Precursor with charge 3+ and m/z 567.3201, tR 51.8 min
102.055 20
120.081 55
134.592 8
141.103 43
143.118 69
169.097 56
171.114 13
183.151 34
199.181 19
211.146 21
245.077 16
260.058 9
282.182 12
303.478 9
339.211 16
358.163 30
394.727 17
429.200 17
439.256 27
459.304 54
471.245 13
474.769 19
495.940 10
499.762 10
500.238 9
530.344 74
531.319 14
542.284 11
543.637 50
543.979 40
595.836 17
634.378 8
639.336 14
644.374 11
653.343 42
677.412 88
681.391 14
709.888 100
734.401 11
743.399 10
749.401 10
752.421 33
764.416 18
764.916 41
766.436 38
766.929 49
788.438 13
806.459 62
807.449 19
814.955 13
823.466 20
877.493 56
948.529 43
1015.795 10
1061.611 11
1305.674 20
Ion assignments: Imm-E at 102.055, Imm-F at 120.081, a2 at 141.103, b2 at 169.097, internal-PI-28 at 183.151, internal-PI at 211.146, internal-DE at 245.077, b3 at 282.182, y6^2 at 339.211, internal-IDE at 358.163, y7-18^2 at 394.727, internal-DELA at 429.200, y8^2 at 439.256, y4 at 459.304, internal-IIDE at 471.245, y9^2 at 474.769, y5 at 530.344, y10^2 at 531.319, y15^3 at 543.637, y11^2 at 595.836, b6 at 639.336, y12^2 at 653.343, y6 at 677.412, y13^2 at 709.888, b7-18 at 734.401, b7 at 752.421, y14^2 at 766.436, y7-18 at 788.438, y7 at 806.459, y15^2 at 814.955, b8 at 823.466, y8 at 877.493, y9 at 948.529, y10 at 1061.611, y12 at 1305.674
Putative peptide: APIIDELAAEFAGRVK (prob. 0.99)
Mods: none
Calculated mass: 1698.9305 Da
Backbone bonds with an ion: 12 of 15
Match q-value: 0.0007
Peptide ends: one end was not made by the enzyme
Order not fixed by the main ion series: G13-K16

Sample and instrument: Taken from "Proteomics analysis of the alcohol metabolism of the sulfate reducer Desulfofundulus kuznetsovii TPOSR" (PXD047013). The sample analysed here came from Desulfofundulus sp. TPOSR. Experimental condition: strain: TPOSR (DSM 110707); genome: GCF_011393055.1; material: cells; treatment: lactate (20 mM) as electron donor; time: mid-exponential phase. Enzyme: trypsin. Mass spectrometer: Orbitrap Exploris 480. Fragmentation method: HCD.